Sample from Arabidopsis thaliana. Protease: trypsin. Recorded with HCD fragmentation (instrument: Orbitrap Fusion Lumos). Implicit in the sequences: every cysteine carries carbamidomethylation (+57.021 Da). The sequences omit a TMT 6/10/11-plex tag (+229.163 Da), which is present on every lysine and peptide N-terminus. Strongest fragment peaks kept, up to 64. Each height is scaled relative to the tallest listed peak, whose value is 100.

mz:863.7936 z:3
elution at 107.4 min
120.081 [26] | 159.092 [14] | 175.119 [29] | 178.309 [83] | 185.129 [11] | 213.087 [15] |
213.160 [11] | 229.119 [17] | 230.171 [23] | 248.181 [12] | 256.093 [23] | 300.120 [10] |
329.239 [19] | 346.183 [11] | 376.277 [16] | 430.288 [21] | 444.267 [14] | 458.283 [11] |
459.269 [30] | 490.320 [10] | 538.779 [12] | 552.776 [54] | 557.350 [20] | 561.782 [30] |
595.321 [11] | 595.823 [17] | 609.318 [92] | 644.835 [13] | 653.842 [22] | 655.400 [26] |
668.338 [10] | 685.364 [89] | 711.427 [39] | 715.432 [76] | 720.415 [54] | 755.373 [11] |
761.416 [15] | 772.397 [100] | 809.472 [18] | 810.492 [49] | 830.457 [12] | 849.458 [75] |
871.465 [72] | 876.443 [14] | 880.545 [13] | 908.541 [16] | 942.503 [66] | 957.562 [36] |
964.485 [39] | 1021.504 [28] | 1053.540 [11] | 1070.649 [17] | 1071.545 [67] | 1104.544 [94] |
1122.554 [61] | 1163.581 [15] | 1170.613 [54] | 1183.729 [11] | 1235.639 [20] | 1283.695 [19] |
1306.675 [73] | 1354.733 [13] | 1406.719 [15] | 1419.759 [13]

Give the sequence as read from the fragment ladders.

Precursor: m/z 863.7936; charge: 3+; neutral mass: 2588.359 Da.

For the y series, read from the C-terminus and start from water plus a proton (19.018):
y1 175.119: +156.101 = R
y3 346.183: +171.064 = possibly G + N (order not shown)
y4 459.269: +113.086 = L/I
y6 685.364: +226.095 = possibly E + P (order not shown)
y7 772.397: +87.033 = S
y8 871.465: +99.068 = V
y9 942.503: +71.038 = A
y10 1071.545: +129.042 = E
y11 1170.613: +99.068 = V
y12 1283.695: +113.082 = L/I
y13 1354.733: +71.038 = A
Going from the last y ion to the whole peptide (MH+): 1234.63 = a stretch that the mass alone does not identify

Here is the b series, read from the N-terminus and starting from a proton (1.007):
b1 329.239: +328.232 = V with the terminal +229.16
b2 444.267: +115.028 = D
b3 557.350: +113.083 = L/I
b4 720.415: +163.065 = Y
b5 849.458: +129.043 = E
b6 964.485: +115.027 = a gap consistent with D
b7 1021.504: +57.019 = G
b8 1122.554: +101.050 = T
b9 1235.639: +113.085 = L/I
b10 1306.675: +71.036 = A
b11 1419.759: +113.084 = L/I

That gives VDLYE<115.027>GTLALVEAVS<226.095>L<171.064>R; these steps do not settle the rest. I and L are not distinguished.

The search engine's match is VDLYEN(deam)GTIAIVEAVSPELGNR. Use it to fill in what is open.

- N(deam): calculated 115.027, observed 115.027
- PE: calculated 226.095, observed 226.095
- GN: calculated 171.064, observed 171.064
Peptide mass: 2588.354 Da (calculated).

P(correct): 0.99
Fragment assignments: 175.12 [y1], 185.13 [internal-IA], 213.16 [internal-IV], 229.12 [internal-DL], 230.17 [whole tag], 329.24 [b1], 346.18 [y3], 444.27 [b2], 459.27 [y4], 557.35 [b3], 668.34 [y6-NH3], 685.36 [y6], 720.42 [b4], 755.37 [y7-NH3], 772.40 [y7], 849.46 [b5], 871.47 [y8], 942.50 [y9], 964.49 [b6], 1021.50 [b7], 1053.54 [y10-H2O], 1071.55 [y10], 1104.54 [b8-H2O], 1122.55 [b8], 1170.61 [y11], 1235.64 [b9], 1283.70 [y12], 1306.68 [b10], 1354.73 [y13], 1419.76 [b11]